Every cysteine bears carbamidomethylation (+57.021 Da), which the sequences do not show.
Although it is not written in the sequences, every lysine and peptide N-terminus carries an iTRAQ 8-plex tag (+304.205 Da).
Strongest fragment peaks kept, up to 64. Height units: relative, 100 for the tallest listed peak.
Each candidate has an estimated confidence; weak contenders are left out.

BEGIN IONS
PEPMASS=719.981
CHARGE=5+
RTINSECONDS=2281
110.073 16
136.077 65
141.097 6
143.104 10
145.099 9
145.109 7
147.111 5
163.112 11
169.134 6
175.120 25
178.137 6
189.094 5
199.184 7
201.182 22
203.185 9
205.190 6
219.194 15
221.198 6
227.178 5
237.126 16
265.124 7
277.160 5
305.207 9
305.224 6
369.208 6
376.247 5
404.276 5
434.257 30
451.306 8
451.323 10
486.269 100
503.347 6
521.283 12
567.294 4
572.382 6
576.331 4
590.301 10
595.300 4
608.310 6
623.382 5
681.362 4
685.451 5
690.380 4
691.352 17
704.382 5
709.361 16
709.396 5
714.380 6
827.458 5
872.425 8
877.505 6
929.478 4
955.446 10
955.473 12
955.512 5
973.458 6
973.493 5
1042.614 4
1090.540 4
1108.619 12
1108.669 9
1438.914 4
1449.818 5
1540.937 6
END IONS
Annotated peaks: y1 (175.12), y4 (486.27), y6 (714.38), y7 (827.46), y10 (1108.62), y11 (1540.94), b1 (434.26), b2 (521.28), b3 (608.31), b4 (709.36), b5 (872.43), b6 (973.49), b3-H2O (590.30), b4-H2O (691.35), b6-H2O (955.47), Imm-H (110.07), Imm-Y (136.08)
Suggested sequence: ESSTYTYLLADASHPDKPALLIDPVDR
Confidence: 90%
Competing matches: none found
Mods: only the fixed ones | Formula: C147[13C]14H255N39[15N]2O51 | Monoisotopic mass: 3594.9031 Da | Share of listed intensity explained: 52% | Backbone bonds with an ion: 12 of 26 | Order not shown by the fragments: Y7-D16, P18-L20, I22-D23, P24-D26

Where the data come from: Sample organism: Arachis hypogaea. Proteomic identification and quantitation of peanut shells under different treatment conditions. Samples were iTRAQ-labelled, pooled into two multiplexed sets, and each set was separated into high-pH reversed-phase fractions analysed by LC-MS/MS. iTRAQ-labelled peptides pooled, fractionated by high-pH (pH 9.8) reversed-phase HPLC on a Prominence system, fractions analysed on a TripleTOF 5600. Conditions of this sample: run type: fraction series; material: shell; extract: high-pH reversed-phase peptide fraction; itraq channels: mixed treatment conditions. Peptides were produced with trypsin as the protease. Source instrument: TripleTOF 5600.